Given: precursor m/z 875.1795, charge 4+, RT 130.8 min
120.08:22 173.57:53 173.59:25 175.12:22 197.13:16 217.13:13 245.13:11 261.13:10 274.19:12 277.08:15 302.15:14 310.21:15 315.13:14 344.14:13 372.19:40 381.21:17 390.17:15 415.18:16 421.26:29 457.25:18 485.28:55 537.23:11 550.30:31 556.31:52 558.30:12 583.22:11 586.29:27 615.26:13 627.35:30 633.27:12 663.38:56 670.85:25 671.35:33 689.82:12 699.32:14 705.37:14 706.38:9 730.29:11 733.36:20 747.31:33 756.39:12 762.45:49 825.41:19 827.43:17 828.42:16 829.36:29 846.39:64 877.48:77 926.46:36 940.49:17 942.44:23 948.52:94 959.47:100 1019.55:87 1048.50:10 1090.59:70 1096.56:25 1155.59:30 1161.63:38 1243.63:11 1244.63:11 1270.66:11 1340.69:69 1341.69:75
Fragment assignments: 175.12 -> y(1) +R; 274.19 -> y(2) +V; 421.26 -> y(3) +F; 550.30 -> y(4) +E; 663.38 -> y(5) +L; 762.45 -> y(6) +V; 877.48 -> y(7) +D; 948.52 -> y(8) +A; 1019.55 -> y(9) +A; 1090.59 -> y(10) +A; 1161.63 -> y(11) +A; 245.13 -> b(2) +FP; 633.27 -> b(6); 747.31 -> b(7) +N; 959.47 -> b(9) +VI; 1155.59 -> b(11) +PV; 615.26 -> b(6)-H2O; 730.29 -> b(7)-NH3; 829.36 -> b(8)-NH3; 942.44 -> b(9)-NH3; 217.13 -> a(2); 197.13 -> int(PV); 261.13 -> int(LM(+15.99)); 277.08 -> int(M(+15.99)E); 310.21 -> int(VIP); 315.13 -> int(NEA); 390.17 -> int(LM(+15.99)E); 457.25 -> int(PVLM(+15.99)); 586.29 -> int(PVLM(+15.99)E); 733.36 -> int(PVLM(+15.99)EF); 120.08 -> imm F
Proposed peptide: FPDMAANVIPVLM(+15.99)EFLSDSNEAAAADVLEFVR
Certainty: secure, 99%
Matched intensity: 54% | Bond coverage: 16 of 31 | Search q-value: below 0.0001 | Source protein: Coatomer subunit beta (Copb1, Q9JIF7) | Species: Mus musculus

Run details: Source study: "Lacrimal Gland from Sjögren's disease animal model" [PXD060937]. The sample analysed here came from Mus musculus. The sample: material: lacrimal gland; strain: BALB/c; health: healthy control; time: 38 weeks of age; extract: urea lysate, S-Trap tryptic digest. Enzyme: trypsin. How were the spectra acquired? On Orbitrap Fusion ETD, using HCD.